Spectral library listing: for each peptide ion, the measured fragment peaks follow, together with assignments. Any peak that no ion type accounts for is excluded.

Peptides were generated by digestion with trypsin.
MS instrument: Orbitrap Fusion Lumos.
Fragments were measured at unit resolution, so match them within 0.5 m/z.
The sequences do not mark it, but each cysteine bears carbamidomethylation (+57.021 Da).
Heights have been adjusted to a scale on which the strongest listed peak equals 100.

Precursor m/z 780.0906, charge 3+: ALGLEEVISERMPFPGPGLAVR
(1572.8; 5) b_14
(1141.7; 4) y_11
(1077.9; 100) y_20 2+
(1068.8; 5) y_20-H2O 2+
(1010.6; 11) y_10
(992.8; 81) y_18 2+
(983.8; 7) y_18-H2O 2+
(928.2; 57) y_17 2+
(863.7; 37) y_16 2+
(814.2; 57) y_15 2+
(766.5; 20) y_8
(757.4; 16) y_14 2+
(714.2; 8) y_13 2+
(669.5; 5) y_7
(649.6; 6) y_12 2+
(585.4; 5) a_6
(383.9; 7) y_8 2+
(242.2; 8) b_3
Assignment confidence: 99%

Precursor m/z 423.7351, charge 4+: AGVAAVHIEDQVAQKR
(1086.7; 35) y_9
(973.6; 51) y_8
(733.1; 88) y_13 2+
(697.6; 26) y_12 2+
(612.5; 100) y_10 2+
(601.4; 23) y_5
(584.4; 18) y_5-NH3
(544.0; 34) y_9 2+
(502.4; 73) y_4
(489.1; 63) y_13 3+
(465.3; 29) y_12 3+
(441.8; 17) y_11 3+
(431.3; 16) y_3
(408.6; 34) y_10 3+
(299.2; 41) b_4
Assignment confidence: 99%